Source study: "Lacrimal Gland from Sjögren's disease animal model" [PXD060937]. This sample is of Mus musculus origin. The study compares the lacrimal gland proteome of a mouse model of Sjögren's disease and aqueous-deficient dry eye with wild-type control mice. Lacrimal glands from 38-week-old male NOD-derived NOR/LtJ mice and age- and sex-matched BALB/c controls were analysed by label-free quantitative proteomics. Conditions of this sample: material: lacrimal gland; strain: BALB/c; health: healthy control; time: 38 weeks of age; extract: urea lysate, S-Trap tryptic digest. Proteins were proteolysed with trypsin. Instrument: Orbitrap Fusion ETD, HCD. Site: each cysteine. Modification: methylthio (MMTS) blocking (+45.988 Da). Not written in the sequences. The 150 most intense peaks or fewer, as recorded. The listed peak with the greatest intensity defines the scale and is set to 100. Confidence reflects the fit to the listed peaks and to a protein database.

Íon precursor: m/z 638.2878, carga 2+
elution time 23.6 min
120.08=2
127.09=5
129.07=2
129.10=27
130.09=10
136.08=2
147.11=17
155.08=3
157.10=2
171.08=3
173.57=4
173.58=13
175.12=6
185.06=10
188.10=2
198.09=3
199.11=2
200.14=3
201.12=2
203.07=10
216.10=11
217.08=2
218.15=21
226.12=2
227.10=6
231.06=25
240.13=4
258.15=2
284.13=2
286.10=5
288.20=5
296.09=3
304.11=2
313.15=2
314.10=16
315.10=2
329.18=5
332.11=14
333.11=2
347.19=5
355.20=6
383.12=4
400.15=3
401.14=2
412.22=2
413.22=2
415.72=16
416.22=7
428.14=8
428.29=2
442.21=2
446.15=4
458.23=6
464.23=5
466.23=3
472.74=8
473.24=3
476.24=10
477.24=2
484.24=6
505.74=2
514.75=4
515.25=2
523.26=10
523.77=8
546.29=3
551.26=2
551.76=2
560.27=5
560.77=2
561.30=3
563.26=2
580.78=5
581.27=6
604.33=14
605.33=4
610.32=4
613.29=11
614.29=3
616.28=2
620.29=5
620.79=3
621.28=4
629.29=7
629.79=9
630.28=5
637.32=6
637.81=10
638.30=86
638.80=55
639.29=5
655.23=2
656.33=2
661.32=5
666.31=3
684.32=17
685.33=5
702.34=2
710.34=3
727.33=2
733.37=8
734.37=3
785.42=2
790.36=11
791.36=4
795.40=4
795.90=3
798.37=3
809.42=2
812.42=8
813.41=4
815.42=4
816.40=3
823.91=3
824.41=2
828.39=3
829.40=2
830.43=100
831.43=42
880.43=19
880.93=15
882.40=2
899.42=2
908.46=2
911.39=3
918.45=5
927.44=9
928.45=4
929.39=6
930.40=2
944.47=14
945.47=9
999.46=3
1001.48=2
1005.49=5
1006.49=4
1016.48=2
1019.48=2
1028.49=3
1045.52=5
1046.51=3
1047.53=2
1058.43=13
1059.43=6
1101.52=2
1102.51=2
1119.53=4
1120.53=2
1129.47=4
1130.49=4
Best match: DDTNPEKEEAK - 99%
PTMs: none
Molecular formula: C51H82N14O24
Calculated mass: 1274.5626 Da
Matched intensity: 58%
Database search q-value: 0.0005
From protein: Glutamine--tRNA ligase (Qars1, Q8BML9)
Location: 303-313
Neutral mass: 1274.561 Da
Order taken from the database: none
Assigned peaks:
- y1-H2O, 129.10
- y1-NH3, 130.09
- y1, 147.11
- int(TN-CO), 188.10
- int(TN-H2O), 198.09
- int(PE-CO), 199.11
- y2-H2O, 200.14
- y2-NH3, 201.12
- a2, 203.07
- int(TN), 216.10
- int(DT), 217.08
- y2, 218.15
- int(PE), 227.10
- b2, 231.06
- int(EK-H2O), 240.13
- int(EK), 258.15
- a3, 304.11
- int(TNP), 313.15
- b3-H2O, 314.10
- b3-H2O isotope, 315.10
- y3-H2O, 329.18
- b3, 332.11
- b3 isotope, 333.11
- y3, 347.19
- int(PEK), 355.20
- y7 2+, 415.72
- y7 2+ isotope, 416.22
- b4-H2O, 428.14
- b4, 446.15
- y4-H2O, 458.23
- y8-NH3 2+, 464.23
- y8 2+, 472.74
- y8 2+ isotope, 473.24
- y4, 476.24
- y4 isotope, 477.24
- int(PEKE), 484.24
- y9-NH3 2+, 514.75
- y9 2+, 523.26
- y9 2+ isotope, 523.77
- y10 2+, 580.78
- y10 2+ isotope, 581.27
- y5, 604.33
- y5 isotope, 605.33
- int(PEKEE), 613.29
- int(PEKEE) isotope, 614.29
- p-H2O 2+, 629.29
- p-H2O 2+ isotope, 629.79
- b6-NH3, 655.23
- int(PEKEEA), 684.32
- int(PEKEEA) isotope, 685.33
- y6, 733.37
- y6 isotope, 734.37
- y7-H2O, 812.42
- y7, 830.43
- y7 isotope, 831.43
- y8-NH3, 927.44
- y8-NH3 isotope, 928.45
- b8, 929.39
- b8 isotope, 930.40
- y8, 944.47
- y8 isotope, 945.47
- y9-NH3, 1028.49
- y9, 1045.52
- b9, 1058.43
- b9 isotope, 1059.43
- b10, 1129.47
- b10 isotope, 1130.49